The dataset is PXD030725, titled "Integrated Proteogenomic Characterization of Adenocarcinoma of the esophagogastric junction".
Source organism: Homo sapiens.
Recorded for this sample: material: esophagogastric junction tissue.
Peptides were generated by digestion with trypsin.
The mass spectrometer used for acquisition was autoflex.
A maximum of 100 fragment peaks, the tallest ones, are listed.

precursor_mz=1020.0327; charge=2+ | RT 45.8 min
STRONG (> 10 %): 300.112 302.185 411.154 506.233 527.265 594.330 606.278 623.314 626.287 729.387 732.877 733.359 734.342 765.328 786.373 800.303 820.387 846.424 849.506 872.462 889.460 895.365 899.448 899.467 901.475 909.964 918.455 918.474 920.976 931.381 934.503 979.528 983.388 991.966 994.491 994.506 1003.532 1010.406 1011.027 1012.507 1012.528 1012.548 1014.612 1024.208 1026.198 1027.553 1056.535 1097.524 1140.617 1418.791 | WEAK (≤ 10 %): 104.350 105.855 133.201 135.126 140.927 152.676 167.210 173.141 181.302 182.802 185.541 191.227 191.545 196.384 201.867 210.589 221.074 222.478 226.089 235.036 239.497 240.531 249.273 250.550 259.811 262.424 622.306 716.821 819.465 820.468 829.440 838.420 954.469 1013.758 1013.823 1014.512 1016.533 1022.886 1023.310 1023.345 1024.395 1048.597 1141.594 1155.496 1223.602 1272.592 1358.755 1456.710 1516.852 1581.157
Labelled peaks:
411.15	b4
506.23	b5-H2O
594.33	y6
623.31	b6
786.37	b7
899.47	b8
909.96	b17-NH3++
918.47	b17++
994.51	y10-H2O
1011.03	precursor-H2O++
1012.51	y10
1027.55	b9
1140.62	y11
Interpretation: GEHSIVYLKPSYAFGSVGK
Chance of being right: 0.90
PTMs: none
Elemental formula: C95H143N23O27
Cleavages seen: 7 of 18
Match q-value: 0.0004
Protein match: Peptidyl-prolyl cis-trans isomerase FKBP4 (FKBP4, Q02790)
Location: 214-232
Precursor neutral mass: 2038.051 Da
Order not fixed by the main ion series: G1-S4, I5-V6, P10-A13, F14-V17, G18-K19